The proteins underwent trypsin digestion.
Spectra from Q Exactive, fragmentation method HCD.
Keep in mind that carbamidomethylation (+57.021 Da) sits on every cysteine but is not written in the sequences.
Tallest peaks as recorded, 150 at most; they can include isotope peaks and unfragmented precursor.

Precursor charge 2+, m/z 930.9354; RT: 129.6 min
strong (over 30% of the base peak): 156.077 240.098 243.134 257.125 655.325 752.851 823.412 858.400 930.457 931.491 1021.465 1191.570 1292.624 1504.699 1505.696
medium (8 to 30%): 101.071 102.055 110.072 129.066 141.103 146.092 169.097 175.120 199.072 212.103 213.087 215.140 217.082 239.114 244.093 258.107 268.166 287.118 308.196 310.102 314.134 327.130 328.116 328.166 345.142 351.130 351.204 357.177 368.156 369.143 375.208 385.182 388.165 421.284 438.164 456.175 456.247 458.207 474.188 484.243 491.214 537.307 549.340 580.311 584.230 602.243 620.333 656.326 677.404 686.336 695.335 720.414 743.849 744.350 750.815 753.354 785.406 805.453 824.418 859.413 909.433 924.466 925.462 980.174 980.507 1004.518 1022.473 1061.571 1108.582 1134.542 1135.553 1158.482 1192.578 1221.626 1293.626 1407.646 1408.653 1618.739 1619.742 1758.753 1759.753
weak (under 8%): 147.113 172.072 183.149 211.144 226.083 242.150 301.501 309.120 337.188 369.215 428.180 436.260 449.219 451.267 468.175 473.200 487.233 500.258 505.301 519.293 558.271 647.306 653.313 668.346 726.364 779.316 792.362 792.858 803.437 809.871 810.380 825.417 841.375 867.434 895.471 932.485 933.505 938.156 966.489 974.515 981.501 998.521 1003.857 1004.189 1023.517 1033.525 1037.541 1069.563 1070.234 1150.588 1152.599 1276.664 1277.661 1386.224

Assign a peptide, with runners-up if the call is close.
IENPDTGLYYDEYLR (99%)

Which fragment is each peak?
immonium E 102.055 | y1 175.120 | a2 215.140 | b2 243.134 | internal-PDT 314.134 | internal-NPD 327.130 | b3 357.177 | internal-NPDT 428.180 | y3 451.267 | internal-ENPD 456.175 | internal-PDTGL 484.243 | y4 580.311 | internal-PDTGLY 647.306 | y5 695.335 | y12-H2O²⁺ 743.849 | y12-H2O²⁺ isotope 744.350 | y12²⁺ 752.851 | y12²⁺ isotope 753.354 | y13²⁺ 809.871 | y13²⁺ isotope 810.380 | y6-NH3 841.375 | y6 858.400 | y7 1021.465 | y7 isotope 1022.473 | y8 1134.542 | y8 isotope 1135.553 | y9 1191.570 | y9 isotope 1192.578 | y10 1292.624 | y10 isotope 1293.626 | y11 1407.646 | y11 isotope 1408.653 | y12 1504.699 | y12 isotope 1505.696 | y13 1618.739 | y13 isotope 1619.742

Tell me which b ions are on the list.
b2 and b3.

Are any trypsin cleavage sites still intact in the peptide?
Count: 0.

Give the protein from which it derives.
Nucleobindin 2 (NUCB2, A0A8V0ZSE1, Gallus gallus), residues 48 to 62 (other genes whose proteins hold it: 1).

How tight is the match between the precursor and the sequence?
theoretical_mz=930.9362; error=-0.8 ppm.